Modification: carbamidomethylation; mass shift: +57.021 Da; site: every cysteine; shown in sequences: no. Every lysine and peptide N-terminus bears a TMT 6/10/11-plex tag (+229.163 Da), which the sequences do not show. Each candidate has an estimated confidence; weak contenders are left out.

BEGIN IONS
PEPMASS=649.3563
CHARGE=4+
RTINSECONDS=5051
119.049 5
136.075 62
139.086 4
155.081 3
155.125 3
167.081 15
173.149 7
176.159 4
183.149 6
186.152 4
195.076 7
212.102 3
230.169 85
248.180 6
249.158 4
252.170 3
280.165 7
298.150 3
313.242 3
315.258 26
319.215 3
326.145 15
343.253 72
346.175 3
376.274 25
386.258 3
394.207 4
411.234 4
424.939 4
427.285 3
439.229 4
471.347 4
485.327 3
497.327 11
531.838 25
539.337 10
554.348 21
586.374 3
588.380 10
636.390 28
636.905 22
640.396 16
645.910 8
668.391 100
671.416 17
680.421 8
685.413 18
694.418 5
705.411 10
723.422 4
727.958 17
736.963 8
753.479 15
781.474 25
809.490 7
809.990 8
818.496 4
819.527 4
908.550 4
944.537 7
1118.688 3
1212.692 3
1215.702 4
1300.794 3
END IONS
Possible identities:
#1 IPGGNIYIS[Phospho]PLKS[Phospho]PYK - about even
#2 IPGGNIY[Phospho]ISPLKS[Phospho]PYK - about even
#3 IPGGNIY[Phospho]IS[Phospho]PLKSPYK - less likely
Too few site-determining ions to place the modification firmly.
Source protein: Retinoblastoma-associated protein (RB1, P06400); Protein positions: 799-814; Protein's organism: Homo sapiens; Precursor neutral mass: 2593.396 Da
What each peak is for the leading candidate:
mz,ion
136.075,imm Y
155.081,int PG
212.102,int PGG
230.169,intact tag
315.258,a1
326.145,int PGGN
343.253,b1
376.274,y1
439.229,int PGGNI
471.347,int LK
497.327,b3
531.838,y5-98^2+
539.337,y2
554.348,b4
588.380,y6-98^2+
636.390,y3
636.905,y7-98^2+
640.396,a5
668.391,b5
705.411,y4-98
753.479,a6
781.474,b6
944.537,b7

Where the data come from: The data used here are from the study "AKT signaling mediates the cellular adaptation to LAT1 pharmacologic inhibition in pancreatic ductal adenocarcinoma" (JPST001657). Sample: Homo sapiens. The protease here was trypsin. Instrument used: Q Exactive.